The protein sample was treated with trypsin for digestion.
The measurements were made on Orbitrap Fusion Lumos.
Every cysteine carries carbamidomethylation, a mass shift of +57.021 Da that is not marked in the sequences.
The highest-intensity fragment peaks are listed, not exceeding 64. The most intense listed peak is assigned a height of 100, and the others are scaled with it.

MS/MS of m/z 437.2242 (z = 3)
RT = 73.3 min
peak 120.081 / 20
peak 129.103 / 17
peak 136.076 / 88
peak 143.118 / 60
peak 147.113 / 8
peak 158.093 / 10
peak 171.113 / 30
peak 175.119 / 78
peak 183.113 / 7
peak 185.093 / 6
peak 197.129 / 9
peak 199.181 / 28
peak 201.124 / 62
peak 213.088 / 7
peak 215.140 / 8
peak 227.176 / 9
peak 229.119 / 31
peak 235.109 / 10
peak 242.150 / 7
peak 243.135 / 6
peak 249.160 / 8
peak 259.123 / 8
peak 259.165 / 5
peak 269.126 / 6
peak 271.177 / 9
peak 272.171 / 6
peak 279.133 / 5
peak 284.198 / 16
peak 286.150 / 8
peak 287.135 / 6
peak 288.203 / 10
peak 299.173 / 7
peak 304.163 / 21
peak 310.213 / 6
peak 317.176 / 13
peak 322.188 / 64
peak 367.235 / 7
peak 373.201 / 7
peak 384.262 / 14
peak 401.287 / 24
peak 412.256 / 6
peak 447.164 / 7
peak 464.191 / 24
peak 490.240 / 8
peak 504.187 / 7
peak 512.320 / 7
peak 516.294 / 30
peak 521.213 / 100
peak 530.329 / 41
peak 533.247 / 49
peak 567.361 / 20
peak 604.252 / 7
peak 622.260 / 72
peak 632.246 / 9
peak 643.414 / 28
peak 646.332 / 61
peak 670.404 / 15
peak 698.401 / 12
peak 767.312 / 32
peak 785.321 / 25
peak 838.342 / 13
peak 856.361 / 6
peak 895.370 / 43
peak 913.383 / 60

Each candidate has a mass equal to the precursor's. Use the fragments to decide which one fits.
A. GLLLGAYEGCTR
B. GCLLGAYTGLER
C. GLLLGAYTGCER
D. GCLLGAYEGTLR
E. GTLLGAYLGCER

Choice C (GLLLGAYTGCER).

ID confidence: secure, 99%
Matched peaks: y1 175.119; y2 304.163; y3 464.191; y4 521.213; y5 622.260; y6 785.321; y7 856.361; y8 913.383; b2 171.113; b3 284.198; y1-NH3 158.093; y2-H2O 286.150; y2-NH3 287.135; y3-NH3 447.164; y4-NH3 504.187; y5-H2O 604.252; y6-H2O 767.312; y7-H2O 838.342; y8-H2O 895.370; a2 143.118; LL-CO internal 199.181; LL internal 227.176; AY internal 235.109; LGA internal 242.150; immonium Y 136.076